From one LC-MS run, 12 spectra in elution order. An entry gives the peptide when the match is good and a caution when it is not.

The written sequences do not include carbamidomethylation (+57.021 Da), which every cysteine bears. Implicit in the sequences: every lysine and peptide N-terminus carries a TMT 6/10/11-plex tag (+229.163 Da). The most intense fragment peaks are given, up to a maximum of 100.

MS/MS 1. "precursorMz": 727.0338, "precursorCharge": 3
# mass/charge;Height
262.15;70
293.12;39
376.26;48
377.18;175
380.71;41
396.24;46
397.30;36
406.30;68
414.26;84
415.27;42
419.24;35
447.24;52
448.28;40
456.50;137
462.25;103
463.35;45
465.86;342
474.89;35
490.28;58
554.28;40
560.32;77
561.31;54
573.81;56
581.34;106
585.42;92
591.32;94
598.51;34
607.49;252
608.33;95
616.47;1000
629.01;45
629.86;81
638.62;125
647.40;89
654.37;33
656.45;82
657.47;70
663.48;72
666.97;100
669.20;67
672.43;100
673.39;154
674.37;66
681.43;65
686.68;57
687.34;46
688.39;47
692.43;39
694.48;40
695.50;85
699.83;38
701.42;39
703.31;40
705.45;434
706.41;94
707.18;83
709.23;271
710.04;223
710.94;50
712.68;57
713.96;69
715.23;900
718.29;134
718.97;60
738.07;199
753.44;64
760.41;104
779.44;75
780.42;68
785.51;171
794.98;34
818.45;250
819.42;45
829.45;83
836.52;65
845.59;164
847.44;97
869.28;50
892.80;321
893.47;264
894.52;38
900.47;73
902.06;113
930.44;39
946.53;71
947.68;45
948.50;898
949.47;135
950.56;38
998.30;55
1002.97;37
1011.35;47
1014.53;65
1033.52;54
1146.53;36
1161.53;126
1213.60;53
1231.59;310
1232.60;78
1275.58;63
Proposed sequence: TMPNSSTPTSQINTIDSR, probability 0.99
Marked peaks: y2+ at 262.15, y3+ at 377.18, y4+ at 490.28, y5+ at 591.32, y6+ at 705.45, y7+ at 818.45, y8+ at 946.53, y9+ at 1033.52, y11+ at 1231.59, y11++ at 616.47, y12++ at 666.97, b2+ at 462.25, b4+ at 673.39, b5+ at 760.41, b6+ at 847.44, b7+ at 948.50, b9+ at 1146.53, b9++ at 573.81, b11++ at 681.43, b12++ at 738.07, b13++ at 794.98, b14++ at 845.59, b15++ at 902.06, b17++ at 1002.97, y6-H2O+ at 687.34, y6-NH3+ at 688.39, y11-H2O++ at 607.49, b4-NH3+ at 656.45, b6-H2O+ at 829.45, b7-H2O+ at 930.44, b11-H2O++ at 672.43, b15-H2O++ at 892.80, b4+ iso1 at 674.37, y6+ iso1 at 706.41, y8+ iso1 at 947.68, b7+ iso1 at 949.47, y11+ iso1 at 1232.60

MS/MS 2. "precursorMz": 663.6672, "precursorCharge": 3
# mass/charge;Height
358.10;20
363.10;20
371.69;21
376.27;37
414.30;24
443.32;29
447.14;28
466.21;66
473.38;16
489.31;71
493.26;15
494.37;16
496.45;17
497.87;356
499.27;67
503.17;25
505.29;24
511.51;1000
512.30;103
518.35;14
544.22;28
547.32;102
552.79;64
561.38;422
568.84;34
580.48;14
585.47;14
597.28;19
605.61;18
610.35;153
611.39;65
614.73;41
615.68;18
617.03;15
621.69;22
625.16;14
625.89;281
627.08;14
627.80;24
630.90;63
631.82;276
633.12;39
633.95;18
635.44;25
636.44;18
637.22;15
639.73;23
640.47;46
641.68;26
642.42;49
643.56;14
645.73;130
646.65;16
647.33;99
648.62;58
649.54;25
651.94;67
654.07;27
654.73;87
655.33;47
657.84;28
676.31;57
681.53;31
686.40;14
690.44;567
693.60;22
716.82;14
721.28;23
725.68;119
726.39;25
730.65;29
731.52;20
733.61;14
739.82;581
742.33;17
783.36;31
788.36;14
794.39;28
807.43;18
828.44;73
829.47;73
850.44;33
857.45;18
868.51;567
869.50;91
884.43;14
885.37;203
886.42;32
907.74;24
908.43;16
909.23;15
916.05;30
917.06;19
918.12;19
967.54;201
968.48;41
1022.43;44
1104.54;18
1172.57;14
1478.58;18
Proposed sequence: YFANCHVEEVPPAAR, probability 0.99
Marked peaks: y4+ at 414.30, y5+ at 511.51, y6+ at 610.35, y8+ at 868.51, y9+ at 967.54, y11++ at 633.12, y13++ at 725.68, b5+ at 885.37, b6+ at 1022.43, b7++ at 561.38, b8++ at 625.89, b10++ at 739.82, y8+ iso1 at 869.50, b5+ iso1 at 886.42, y9+ iso1 at 968.48

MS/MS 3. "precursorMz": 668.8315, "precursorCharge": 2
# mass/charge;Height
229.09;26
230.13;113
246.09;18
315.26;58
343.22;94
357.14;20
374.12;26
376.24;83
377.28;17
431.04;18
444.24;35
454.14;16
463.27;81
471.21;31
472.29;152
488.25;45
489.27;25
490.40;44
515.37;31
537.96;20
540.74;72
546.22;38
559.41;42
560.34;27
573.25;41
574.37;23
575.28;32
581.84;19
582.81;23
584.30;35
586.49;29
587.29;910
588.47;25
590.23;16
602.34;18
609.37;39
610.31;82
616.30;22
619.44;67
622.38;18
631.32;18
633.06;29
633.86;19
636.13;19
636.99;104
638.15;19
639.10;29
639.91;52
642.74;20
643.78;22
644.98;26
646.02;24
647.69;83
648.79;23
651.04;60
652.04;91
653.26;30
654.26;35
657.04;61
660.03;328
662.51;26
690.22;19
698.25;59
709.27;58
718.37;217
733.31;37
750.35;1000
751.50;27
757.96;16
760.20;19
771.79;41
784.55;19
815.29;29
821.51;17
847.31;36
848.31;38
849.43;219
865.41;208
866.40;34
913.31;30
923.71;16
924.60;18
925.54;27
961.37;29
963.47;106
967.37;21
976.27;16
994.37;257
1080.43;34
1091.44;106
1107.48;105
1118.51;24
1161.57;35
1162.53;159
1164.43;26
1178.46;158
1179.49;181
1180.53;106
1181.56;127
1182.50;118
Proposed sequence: IEDMMNQAR, probability 0.99
Marked peaks: y3+ at 374.12, y4+ at 488.25, y5+ at 619.44, y6+ at 750.35, y7+ at 865.41, y8+ at 994.37, b1+ at 343.22, b2+ at 472.29, b3+ at 587.29, b4+ at 718.37, b5+ at 849.43, b6+ at 963.47, b7+ at 1091.44, b8+ at 1162.53, y2-NH3+ at 229.09, y4-NH3+ at 471.21, y6-NH3+ at 733.31, y7-H2O+ at 847.31, y7-NH3+ at 848.31, a1+ at 315.26, a2+ at 444.24, a3+ at 559.41, prec-H2O++ at 660.03, b3+ iso1 at 588.47, y6+ iso1 at 751.50, y7+ iso1 at 866.40

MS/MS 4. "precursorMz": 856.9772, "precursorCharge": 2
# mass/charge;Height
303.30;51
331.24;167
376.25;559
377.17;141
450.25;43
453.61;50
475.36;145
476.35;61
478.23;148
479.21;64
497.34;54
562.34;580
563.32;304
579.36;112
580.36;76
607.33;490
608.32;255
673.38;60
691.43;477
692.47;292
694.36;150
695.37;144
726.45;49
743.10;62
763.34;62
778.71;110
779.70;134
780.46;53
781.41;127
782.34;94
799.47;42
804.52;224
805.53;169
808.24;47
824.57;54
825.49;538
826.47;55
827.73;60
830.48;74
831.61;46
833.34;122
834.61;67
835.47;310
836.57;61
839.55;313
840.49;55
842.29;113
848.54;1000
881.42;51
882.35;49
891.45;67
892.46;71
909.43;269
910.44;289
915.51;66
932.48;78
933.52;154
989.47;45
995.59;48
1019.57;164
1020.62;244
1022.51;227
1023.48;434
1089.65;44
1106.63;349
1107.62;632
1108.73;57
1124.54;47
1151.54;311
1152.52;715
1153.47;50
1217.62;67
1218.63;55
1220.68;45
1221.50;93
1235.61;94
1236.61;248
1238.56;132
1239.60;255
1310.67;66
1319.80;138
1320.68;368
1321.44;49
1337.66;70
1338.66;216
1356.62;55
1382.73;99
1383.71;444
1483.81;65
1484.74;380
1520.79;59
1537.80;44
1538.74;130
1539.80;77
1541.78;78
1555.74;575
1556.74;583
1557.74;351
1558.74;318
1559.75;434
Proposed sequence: TFESSQIESVK, probability 0.99
Marked peaks: y1+ at 376.25, y2+ at 475.36, y3+ at 562.34, y4+ at 691.43, y5+ at 804.52, y6+ at 932.48, y7+ at 1019.57, y8+ at 1106.63, y9+ at 1235.61, y10+ at 1382.73, b1+ at 331.24, b2+ at 478.23, b3+ at 607.33, b4+ at 694.36, b5+ at 781.41, b6+ at 909.43, b7+ at 1022.51, b8+ at 1151.54, b9+ at 1238.56, b10+ at 1337.66, y4-H2O+ at 673.38, y6-NH3+ at 915.51, y8-NH3+ at 1089.65, y9-H2O+ at 1217.62, b5-H2O+ at 763.34, b6-H2O+ at 891.45, b6-NH3+ at 892.46, b9-H2O+ at 1220.68, b9-NH3+ at 1221.50, b10-NH3+ at 1320.68, a1+ at 303.30, a2+ at 450.25, a3+ at 579.36, a6+ at 881.42, y1+ iso1 at 377.17, y2+ iso1 at 476.35, b2+ iso1 at 479.21, b3+ iso1 at 608.32

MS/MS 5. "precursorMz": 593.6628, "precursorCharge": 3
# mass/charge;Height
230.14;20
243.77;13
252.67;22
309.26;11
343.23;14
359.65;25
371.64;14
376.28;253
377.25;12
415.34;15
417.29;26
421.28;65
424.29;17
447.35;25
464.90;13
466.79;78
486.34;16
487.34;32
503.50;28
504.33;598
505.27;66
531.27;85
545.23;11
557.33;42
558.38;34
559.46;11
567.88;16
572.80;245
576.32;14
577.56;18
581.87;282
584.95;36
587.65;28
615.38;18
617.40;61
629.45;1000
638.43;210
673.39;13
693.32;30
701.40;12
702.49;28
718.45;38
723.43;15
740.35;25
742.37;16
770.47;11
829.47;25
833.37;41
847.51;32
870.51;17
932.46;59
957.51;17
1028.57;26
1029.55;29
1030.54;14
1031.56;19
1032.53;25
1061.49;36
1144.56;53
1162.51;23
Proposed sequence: SLDQCVETLQK, probability 0.99
Marked peaks: y1+ at 376.28, y2+ at 504.33, y2++ at 252.67, y3+ at 617.40, y4+ at 718.45, y4++ at 359.65, y5+ at 847.51, b5+ at 833.37, b5++ at 417.29, b6+ at 932.46, b6++ at 466.79, b7+ at 1061.49, b7++ at 531.27, b8+ at 1162.51, b8++ at 581.87, b9++ at 638.43, b10++ at 702.49, y2-NH3+ at 487.34, y5-H2O+ at 829.47, b8-H2O+ at 1144.56, b8-H2O++ at 572.80, b9-H2O++ at 629.45, b10-H2O++ at 693.32, prec-H2O+++ at 587.65, y1+ iso1 at 377.25, y2+ iso1 at 505.27

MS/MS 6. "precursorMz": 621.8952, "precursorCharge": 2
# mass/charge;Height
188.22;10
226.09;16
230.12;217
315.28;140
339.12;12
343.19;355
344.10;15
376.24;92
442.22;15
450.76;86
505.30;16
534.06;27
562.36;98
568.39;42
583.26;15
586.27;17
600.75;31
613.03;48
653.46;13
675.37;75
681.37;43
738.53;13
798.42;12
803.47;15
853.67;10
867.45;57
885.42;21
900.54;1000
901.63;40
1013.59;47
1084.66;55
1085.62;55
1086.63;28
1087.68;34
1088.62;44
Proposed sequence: LPQLGEK, probability 0.99
Marked peaks: y1+ at 376.24, y2+ at 505.30, y3+ at 562.36, y4+ at 675.37, y6+ at 900.54, y6++ at 450.76, b1+ at 343.19, b3+ at 568.39, b4+ at 681.37, b5+ at 738.53, b6+ at 867.45, a1+ at 315.28, prec-H2O++ at 613.03, y6+ iso1 at 901.63

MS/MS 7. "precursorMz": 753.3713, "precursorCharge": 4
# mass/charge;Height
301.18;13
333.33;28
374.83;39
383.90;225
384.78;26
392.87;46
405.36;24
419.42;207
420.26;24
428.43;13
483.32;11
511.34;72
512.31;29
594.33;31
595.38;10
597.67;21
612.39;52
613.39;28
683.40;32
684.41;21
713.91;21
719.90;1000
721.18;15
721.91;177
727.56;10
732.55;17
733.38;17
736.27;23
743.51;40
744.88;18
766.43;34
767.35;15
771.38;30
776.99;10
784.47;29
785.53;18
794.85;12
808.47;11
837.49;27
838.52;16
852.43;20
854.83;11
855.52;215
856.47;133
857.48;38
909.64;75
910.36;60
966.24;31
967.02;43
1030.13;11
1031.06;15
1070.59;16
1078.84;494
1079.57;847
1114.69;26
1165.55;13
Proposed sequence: APLTATAPQLDDEEM[+15.9949]YSAHMPAHLR, probability 0.55; else APLTATAPQLDDEEMYSAHM[+15.9949]PAHLR, probability 0.35
Localization is not certain.
Marked peaks, taking the likeliest candidate: y15++ at 909.64, y18++ at 1078.84, b3+ at 511.34, b4+ at 612.39, b5+ at 683.40, b6+ at 784.47, b7+ at 855.52, b4-H2O+ at 594.33, b6-H2O+ at 766.43, b6-H2O++ at 383.90, b7-H2O+ at 837.49, b7-H2O++ at 419.42, b3+ iso1 at 512.31, b4-H2O+ iso1 at 595.38, b6-H2O+ iso1 at 767.35, b6+ iso1 at 785.53, b7-H2O+ iso1 at 838.52, b7+ iso1 at 856.47

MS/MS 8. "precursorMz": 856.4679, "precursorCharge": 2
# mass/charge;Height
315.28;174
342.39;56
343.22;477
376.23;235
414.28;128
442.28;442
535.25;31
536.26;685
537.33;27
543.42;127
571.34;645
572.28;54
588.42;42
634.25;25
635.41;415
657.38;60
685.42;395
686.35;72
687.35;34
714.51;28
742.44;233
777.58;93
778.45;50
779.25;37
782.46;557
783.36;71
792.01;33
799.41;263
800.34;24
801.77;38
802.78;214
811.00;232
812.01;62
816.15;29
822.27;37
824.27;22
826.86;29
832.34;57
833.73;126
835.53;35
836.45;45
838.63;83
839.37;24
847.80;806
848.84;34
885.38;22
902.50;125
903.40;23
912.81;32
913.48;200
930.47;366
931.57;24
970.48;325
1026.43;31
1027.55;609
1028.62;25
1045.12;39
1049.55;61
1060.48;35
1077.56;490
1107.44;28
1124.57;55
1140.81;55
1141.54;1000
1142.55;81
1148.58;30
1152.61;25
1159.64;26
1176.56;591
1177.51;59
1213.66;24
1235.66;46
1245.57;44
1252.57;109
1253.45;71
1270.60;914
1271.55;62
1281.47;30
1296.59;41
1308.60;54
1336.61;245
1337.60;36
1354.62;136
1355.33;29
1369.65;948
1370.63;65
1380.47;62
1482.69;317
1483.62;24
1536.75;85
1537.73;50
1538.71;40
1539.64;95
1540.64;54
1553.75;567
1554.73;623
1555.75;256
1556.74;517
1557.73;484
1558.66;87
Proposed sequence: LVENGGMFVCK, probability 0.99
Marked peaks: y1+ at 376.23, y2+ at 536.26, y3+ at 635.41, y4+ at 782.46, y5+ at 913.48, y6+ at 970.48, y7+ at 1027.55, y8+ at 1141.54, y9+ at 1270.60, y10+ at 1369.65, b1+ at 343.22, b2+ at 442.28, b3+ at 571.34, b4+ at 685.42, b5+ at 742.44, b6+ at 799.41, b7+ at 930.47, b8+ at 1077.56, b9+ at 1176.56, b10+ at 1336.61, y8-NH3+ at 1124.57, y9-H2O+ at 1252.57, b8-NH3+ at 1060.48, b9-NH3+ at 1159.64, a1+ at 315.28, a2+ at 414.28, a3+ at 543.42, a4+ at 657.38, a7+ at 902.50, a8+ at 1049.55, a9+ at 1148.58, a10+ at 1308.60, prec-H2O++ at 847.80, y2+ iso1 at 537.33, b3+ iso1 at 572.28, b4+ iso1 at 686.35, y4+ iso1 at 783.36, b6+ iso1 at 800.34, b7+ iso1 at 931.57, y7+ iso1 at 1028.62, y8+ iso1 at 1142.55, b9+ iso1 at 1177.51, y9-H2O+ iso1 at 1253.45, y9+ iso1 at 1271.55, b10+ iso1 at 1337.60, y10+ iso1 at 1370.63

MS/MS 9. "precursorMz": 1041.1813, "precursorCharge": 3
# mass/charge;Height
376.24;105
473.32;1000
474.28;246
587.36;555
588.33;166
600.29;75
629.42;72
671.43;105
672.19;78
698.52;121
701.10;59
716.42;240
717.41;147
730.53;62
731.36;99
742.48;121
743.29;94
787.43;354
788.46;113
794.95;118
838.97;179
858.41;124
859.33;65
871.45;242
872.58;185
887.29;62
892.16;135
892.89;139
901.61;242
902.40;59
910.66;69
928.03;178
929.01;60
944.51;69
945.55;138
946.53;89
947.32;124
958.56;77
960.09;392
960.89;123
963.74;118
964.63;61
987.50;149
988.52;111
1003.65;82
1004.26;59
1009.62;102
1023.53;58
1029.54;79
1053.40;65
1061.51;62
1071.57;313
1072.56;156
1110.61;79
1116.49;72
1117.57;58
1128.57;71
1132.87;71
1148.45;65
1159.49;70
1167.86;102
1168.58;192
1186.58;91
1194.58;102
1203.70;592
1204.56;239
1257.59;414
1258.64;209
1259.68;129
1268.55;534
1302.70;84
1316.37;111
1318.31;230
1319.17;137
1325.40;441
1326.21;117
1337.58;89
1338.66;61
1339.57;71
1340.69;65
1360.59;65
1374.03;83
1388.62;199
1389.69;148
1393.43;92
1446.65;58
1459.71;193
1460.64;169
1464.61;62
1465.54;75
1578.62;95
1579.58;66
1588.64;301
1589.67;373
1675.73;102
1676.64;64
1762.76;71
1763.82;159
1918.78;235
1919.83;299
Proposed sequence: EAGIAAESLGEMAESSGVSEEAAENPK, probability 0.99
Marked peaks: y1+ at 376.24, y2+ at 473.32, y3+ at 587.36, y4+ at 716.42, y5+ at 787.43, y6+ at 858.41, y7+ at 987.50, y8+ at 1116.49, y10+ at 1302.70, y12+ at 1446.65, y24++ at 1318.31, b4+ at 600.29, b5+ at 671.43, b6+ at 742.48, b7+ at 871.45, b8+ at 958.56, b9+ at 1071.57, b10+ at 1128.57, b11+ at 1257.59, b12+ at 1388.62, b13+ at 1459.71, b13++ at 730.53, b14+ at 1588.64, b14++ at 794.95, b15+ at 1675.73, b16+ at 1762.76, b17++ at 910.66, b18+ at 1918.78, b18++ at 960.09, b19++ at 1003.65, b24++ at 1268.55, b25++ at 1325.40, y9-NH3+ at 1186.58, y25-H2O++ at 1337.58, b10-H2O+ at 1110.61, b17-H2O++ at 901.61, b23-H2O++ at 1194.58, b23++ or y9+ at 1203.70, y2+ iso1 at 474.28, y3+ iso1 at 588.33, y5+ iso1 at 788.46, y6+ iso1 at 859.33, y7+ iso1 at 988.52, b9+ iso1 at 1072.56, y8+ iso1 at 1117.57, b11+ iso1 at 1258.64, b12+ iso1 at 1389.69, b13+ iso1 at 1460.64, b15+ iso1 at 1676.64, b18+ iso1 at 1919.83

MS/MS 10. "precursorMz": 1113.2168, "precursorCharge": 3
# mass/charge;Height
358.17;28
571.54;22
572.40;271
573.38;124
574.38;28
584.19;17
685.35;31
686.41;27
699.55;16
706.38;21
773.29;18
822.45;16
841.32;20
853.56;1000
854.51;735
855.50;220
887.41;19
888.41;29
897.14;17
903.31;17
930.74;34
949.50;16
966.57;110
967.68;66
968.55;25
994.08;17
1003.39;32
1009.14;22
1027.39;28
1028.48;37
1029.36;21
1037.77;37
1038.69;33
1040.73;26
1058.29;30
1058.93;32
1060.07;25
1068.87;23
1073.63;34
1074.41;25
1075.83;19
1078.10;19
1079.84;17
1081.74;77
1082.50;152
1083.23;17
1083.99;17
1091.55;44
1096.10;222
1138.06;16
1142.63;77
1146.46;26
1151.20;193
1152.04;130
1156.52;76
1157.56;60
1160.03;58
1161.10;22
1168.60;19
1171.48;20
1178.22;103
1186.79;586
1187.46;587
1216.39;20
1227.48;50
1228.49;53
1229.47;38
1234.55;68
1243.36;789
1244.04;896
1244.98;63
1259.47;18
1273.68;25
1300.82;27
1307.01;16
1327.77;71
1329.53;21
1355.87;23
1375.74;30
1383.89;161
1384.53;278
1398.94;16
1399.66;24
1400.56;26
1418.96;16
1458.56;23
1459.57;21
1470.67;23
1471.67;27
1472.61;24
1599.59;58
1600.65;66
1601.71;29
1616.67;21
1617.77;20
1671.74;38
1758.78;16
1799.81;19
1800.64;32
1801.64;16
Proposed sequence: GAPEEQDAEAGDAEAEDAEDAALPALPVK, probability 0.99
Marked peaks: y3+ at 572.40, y6+ at 853.56, y7+ at 966.57, y8+ at 1037.77, b2+ at 358.17, b9+ at 1156.52, b10+ at 1227.48, b12+ at 1399.66, b13+ at 1470.67, b14+ at 1599.59, b16+ at 1799.81, b21++ at 1151.20, b22++ at 1186.79, b23++ at 1243.36, b26++ at 1383.89, y20-H2O++ at 1082.50, y3+ iso1 at 573.38, y7+ iso1 at 967.68, b9+ iso1 at 1157.56, b14+ iso1 at 1600.65

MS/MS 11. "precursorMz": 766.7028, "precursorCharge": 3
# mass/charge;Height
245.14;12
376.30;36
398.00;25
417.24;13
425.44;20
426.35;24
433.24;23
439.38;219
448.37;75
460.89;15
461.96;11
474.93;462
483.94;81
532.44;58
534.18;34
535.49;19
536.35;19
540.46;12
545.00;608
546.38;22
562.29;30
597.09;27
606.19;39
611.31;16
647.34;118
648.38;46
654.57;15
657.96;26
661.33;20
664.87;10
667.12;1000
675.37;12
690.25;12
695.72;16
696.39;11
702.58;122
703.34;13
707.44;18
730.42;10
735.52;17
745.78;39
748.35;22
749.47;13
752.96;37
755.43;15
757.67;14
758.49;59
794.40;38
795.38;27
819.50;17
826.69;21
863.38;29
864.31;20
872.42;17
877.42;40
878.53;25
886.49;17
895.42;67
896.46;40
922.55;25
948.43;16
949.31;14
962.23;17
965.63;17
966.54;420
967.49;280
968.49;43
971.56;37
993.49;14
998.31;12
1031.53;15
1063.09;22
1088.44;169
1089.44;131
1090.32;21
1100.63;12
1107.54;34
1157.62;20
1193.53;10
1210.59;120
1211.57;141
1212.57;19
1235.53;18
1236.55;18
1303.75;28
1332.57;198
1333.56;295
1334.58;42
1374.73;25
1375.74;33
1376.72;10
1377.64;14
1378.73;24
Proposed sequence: SCGLFTAPFPQDSDELER, probability 0.99
Marked peaks: y4+ at 546.38, y6+ at 748.35, y7+ at 863.38, y9+ at 1088.44, y9++ at 545.00, y11+ at 1332.57, y11++ at 667.12, y12++ at 702.58, y13++ at 752.96, b3+ at 534.18, b4+ at 647.34, b5+ at 794.40, b6+ at 895.42, b7+ at 966.54, b7++ at 483.94, b9+ at 1210.59, b4+ iso1 at 648.38, y6+ iso1 at 749.47, y7+ iso1 at 864.31, b6+ iso1 at 896.46, b7+ iso1 at 967.49, y9+ iso1 at 1089.44

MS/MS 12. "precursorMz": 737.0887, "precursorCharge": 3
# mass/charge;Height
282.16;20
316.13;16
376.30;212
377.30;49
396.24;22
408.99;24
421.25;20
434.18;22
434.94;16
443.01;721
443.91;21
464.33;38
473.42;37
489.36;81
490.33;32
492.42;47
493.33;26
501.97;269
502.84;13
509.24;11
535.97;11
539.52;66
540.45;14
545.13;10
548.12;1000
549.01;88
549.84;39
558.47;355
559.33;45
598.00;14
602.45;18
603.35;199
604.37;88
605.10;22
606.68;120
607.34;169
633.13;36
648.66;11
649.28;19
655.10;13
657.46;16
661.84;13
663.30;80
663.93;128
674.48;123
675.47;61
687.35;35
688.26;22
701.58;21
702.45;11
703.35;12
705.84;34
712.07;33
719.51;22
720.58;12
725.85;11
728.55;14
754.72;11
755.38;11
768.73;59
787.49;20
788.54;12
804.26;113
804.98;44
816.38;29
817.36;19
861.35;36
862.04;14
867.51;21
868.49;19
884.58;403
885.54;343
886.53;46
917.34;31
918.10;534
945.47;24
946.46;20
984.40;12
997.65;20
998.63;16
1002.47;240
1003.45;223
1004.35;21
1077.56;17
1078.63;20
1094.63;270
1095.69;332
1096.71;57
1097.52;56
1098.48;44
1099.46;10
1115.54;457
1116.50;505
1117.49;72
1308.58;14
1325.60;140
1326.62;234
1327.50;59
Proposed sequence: AEQEEEGLPLPLANIK, probability 0.99
Marked peaks: y1+ at 376.30, y2+ at 489.36, y3+ at 603.35, y4+ at 674.48, y6+ at 884.58, y6++ at 443.01, y7+ at 997.65, y8+ at 1094.63, y8++ at 548.12, y10++ at 633.13, b4+ at 687.35, b5+ at 816.38, b6+ at 945.47, b7+ at 1002.47, b7++ at 501.97, b8+ at 1115.54, b8++ at 558.47, b9++ at 606.68, b10+ at 1325.60, b10++ at 663.30, b11++ at 712.07, b13++ at 804.26, y6-NH3+ at 867.51, y1+ iso1 at 377.30, y2+ iso1 at 490.33, y4+ iso1 at 675.47, b5+ iso1 at 817.36, y7+ iso1 at 998.63

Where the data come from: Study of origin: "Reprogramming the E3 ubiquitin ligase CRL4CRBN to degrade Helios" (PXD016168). Sample source (organism): Homo sapiens. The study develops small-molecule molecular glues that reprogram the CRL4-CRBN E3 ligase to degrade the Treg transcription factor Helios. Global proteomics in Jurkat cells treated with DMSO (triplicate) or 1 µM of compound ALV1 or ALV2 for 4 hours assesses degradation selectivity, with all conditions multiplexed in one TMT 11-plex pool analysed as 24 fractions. Recorded for this sample: run type: fraction series; strain: Jurkat; material: cells; health: T-cell acute lymphoblastic leukemia cell line; time: 4 hours; tmt channels: vehicle (DMSO) x3, ALV1 1 µM, ALV2 1 µM; fraction: 4. Digestion of the proteins employed trypsin. The instrument was Orbitrap Fusion Lumos, and the fragmentation method was CID. Low-resolution MS/MS; allow 0.5 m/z on fragment masses.